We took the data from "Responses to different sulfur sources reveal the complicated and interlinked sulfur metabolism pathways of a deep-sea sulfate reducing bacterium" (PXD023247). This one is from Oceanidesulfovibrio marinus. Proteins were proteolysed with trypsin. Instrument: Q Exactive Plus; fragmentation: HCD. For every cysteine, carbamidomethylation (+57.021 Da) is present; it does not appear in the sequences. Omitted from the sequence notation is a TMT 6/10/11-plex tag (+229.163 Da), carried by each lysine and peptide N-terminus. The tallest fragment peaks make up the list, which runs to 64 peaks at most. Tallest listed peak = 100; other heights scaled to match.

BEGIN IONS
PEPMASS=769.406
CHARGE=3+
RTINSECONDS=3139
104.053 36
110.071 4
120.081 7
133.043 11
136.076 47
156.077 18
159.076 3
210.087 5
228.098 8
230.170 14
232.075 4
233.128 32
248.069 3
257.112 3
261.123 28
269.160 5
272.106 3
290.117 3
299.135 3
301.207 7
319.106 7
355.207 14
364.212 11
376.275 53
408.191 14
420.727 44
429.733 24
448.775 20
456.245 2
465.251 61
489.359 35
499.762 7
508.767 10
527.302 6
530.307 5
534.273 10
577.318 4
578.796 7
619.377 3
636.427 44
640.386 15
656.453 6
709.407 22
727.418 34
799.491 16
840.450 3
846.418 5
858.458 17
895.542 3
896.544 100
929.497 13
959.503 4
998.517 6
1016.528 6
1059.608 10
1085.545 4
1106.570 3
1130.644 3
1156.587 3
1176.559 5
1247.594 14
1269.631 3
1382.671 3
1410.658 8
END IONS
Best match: APELSMASCAYPYFIK (confident, 99%)
Modified residues: only the fixed ones
Molecular formula: C101[13C]8H166N20[15N]2O28S2
Explained intensity: 71%
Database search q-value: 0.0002
Neutral mass: 2305.196 Da
Fragment annotation: 104.05 immonium M, 120.08 immonium F, 133.04 immonium C(cam), 136.08 immonium Y, 159.08 int. AS, 230.17 whole tag, 232.08 int. CA, 233.13 int. YP-CO, 248.07 int. SC, 261.12 int. YP, 272.11 int. SMA-H2O, 290.12 int. SMA, 301.21 b1, 319.11 int. ASC, 376.28 y1, 408.19 int. PYF, 448.78 y5^2, 489.36 y2, 527.30 b3, 530.31 y6^2, 636.43 y3, 640.39 b4, 709.41 b5-H2O, 727.42 b5, 799.49 y4, 840.45 b6-H2O, 858.46 b6, 896.54 y5, 929.50 b7, 998.52 b8-H2O, 1016.53 b8, 1059.61 y6, 1130.64 y7, 1176.56 b9, 1247.59 b10, 1382.67 a11, 1410.66 b11